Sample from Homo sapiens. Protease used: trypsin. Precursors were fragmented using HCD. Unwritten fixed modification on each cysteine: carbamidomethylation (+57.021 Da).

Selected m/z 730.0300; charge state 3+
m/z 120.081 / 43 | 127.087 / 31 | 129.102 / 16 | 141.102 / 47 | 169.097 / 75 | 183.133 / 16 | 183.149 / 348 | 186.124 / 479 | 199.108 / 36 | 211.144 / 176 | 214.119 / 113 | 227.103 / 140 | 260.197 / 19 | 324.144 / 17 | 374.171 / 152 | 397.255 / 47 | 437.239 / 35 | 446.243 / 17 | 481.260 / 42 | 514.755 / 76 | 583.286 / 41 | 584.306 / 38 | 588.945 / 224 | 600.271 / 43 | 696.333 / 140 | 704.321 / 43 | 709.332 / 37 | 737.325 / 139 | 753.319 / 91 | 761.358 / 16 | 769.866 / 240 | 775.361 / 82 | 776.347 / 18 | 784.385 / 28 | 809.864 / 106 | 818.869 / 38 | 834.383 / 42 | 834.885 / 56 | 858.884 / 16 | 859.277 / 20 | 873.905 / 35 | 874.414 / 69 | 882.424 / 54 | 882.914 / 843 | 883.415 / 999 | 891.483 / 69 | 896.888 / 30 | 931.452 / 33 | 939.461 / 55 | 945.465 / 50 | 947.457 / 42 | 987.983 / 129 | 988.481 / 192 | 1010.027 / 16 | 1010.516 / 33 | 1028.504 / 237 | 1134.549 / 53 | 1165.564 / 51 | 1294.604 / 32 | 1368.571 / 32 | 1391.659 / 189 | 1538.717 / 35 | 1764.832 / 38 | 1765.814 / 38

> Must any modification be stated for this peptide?
Reportable modification: yes; deamidation on Q13.

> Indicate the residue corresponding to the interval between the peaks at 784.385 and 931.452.
The match is phenylalanine (F): gap 147.067, residue mass 147.068.

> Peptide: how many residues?
Its length is 18 residues.

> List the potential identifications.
{"NVPLPEFPEHPFQ(deam)EEHLK": "firm"}

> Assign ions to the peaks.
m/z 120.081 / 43 immonium F | 127.087 / 31 ? | 129.102 / 16 y1-H2O | 141.102 / 47 ? | 169.097 / 75 ? | 183.133 / 16 ? | 183.149 / 348 int. PL-CO | 186.124 / 479 a2 | 199.108 / 36 int. PE-CO | 211.144 / 176 int. PL | 214.119 / 113 b2 | 227.103 / 140 int. PE | 260.197 / 19 y2 | 324.144 / 17 ? | 374.171 / 152 int. PEF | 397.255 / 47 y3 | 437.239 / 35 int. PLPE | 446.243 / 17 ? | 481.260 / 42 ? | 514.755 / 76 y8 2+ | 583.286 / 41 y9 2+ | 584.306 / 38 int. PLPEF | 588.945 / 224 ? | 600.271 / 43 ? | 696.333 / 140 y11 2+ | 704.321 / 43 ? | 709.332 / 37 ? | 737.325 / 139 int. PEFPEH | 753.319 / 91 ? | 761.358 / 16 y12-NH3 2+ | 769.866 / 240 y12 2+ | 775.361 / 82 ? | 776.347 / 18 ? | 784.385 / 28 y6 | 809.864 / 106 ? | 818.869 / 38 ? | 834.383 / 42 y13 2+ | 834.885 / 56 y13 2+ M+1 | 858.884 / 16 ? | 859.277 / 20 ? | 873.905 / 35 y14-H2O 2+ | 874.414 / 69 y14-H2O 2+ M+1 | 882.424 / 54 ? | 882.914 / 843 y14 2+ | 883.415 / 999 y14 2+ M+1 | 891.483 / 69 ? | 896.888 / 30 ? | 931.452 / 33 y7 | 939.461 / 55 y15 2+ | 945.465 / 50 ? | 947.457 / 42 ? | 987.983 / 129 y16 2+ | 988.481 / 192 y16 2+ M+1 | 1010.027 / 16 ? | 1010.516 / 33 ? | 1028.504 / 237 y8 | 1134.549 / 53 ? | 1165.564 / 51 y9 | 1294.604 / 32 y10 | 1368.571 / 32 ? | 1391.659 / 189 y11 | 1538.717 / 35 y12 | 1764.832 / 38 y14 | 1765.814 / 38 ?

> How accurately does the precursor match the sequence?
Referenced to the computed m/z of 730.0285, the error is +2.1 ppm.

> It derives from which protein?
Insulin-degrading enzyme (IDE, P14735), residues 282 to 299.

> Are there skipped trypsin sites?
No.